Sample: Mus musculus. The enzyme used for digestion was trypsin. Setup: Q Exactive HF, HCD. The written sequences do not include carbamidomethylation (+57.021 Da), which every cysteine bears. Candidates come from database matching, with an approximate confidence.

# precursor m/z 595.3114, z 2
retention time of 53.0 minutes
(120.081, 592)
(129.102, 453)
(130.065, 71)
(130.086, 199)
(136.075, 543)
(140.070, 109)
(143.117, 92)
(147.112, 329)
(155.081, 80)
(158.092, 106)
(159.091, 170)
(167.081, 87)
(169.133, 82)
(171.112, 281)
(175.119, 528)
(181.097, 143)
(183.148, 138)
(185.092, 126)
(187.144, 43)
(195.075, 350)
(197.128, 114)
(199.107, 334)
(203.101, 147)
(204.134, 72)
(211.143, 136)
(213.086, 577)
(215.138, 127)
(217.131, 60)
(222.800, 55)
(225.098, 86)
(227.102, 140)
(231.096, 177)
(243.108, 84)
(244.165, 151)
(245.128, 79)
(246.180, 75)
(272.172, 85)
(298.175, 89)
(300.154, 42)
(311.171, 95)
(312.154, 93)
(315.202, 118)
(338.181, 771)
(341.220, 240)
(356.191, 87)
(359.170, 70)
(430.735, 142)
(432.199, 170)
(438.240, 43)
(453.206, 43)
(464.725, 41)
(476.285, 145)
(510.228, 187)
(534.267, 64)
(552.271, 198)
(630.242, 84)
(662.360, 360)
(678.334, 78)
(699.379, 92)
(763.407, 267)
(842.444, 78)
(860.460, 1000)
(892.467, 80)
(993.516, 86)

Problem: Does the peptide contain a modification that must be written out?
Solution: No, there is none to report.

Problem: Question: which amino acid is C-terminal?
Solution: Residue: arginine (R).

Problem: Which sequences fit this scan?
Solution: ETVPTWSTIR
Confidence: 0.99

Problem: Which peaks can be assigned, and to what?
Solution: 175.119 is y(1); 476.285 is y(4); 662.360 is y(5); 763.407 is y(6); 860.460 is y(7); 430.735 is y(7)^2; 231.096 is b(2); 158.092 is y(1)-NH3; 842.444 is y(7)-H2O; 213.086 is b(2)-H2O; 312.154 is b(3)-H2O; 203.101 is a(2); 298.175 is internal TVP; 159.091 is imm(W)